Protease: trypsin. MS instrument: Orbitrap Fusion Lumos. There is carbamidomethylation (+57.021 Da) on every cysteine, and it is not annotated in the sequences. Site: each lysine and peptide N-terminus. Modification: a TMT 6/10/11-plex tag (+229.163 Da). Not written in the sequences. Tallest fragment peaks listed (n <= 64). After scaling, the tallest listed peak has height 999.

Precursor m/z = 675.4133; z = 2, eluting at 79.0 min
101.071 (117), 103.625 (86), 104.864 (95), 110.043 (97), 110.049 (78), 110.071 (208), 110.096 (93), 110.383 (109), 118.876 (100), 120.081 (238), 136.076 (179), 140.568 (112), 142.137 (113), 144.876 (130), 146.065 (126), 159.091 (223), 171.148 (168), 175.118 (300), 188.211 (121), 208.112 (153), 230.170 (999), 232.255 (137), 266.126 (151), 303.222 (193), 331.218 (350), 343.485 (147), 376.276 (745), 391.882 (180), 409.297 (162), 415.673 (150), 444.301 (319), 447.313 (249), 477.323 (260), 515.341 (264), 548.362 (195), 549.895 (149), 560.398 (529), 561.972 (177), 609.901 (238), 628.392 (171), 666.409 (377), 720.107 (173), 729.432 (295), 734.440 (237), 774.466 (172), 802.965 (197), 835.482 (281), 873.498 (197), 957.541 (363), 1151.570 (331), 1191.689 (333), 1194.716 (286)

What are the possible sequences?
TLATWATK, 99%

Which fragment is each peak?
376.276 (y1 +K), 477.323 (y2 +T), 548.362 (y3 +A), 734.440 (y4 +W), 835.482 (y5 +T), 331.218 (b1 +T), 444.301 (b2 +L), 515.341 (b3 +A), 873.498 (b6 +TWA), 303.222 (a1), 666.409 (parent-H2O²⁺), 159.091 (imm W), 230.170 (intact tag)

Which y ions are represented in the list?
y1, y2, y3, y4 and y5.

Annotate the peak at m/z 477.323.
The annotation at m/z 477.323 is y2, which stands for the last 2 residues (TK), charge 1+.

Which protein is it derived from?
Importin N-terminal domain-containing protein (KPNB1, A0ABI7XTL7), residues 860 to 867.

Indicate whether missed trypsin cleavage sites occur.
No site was missed.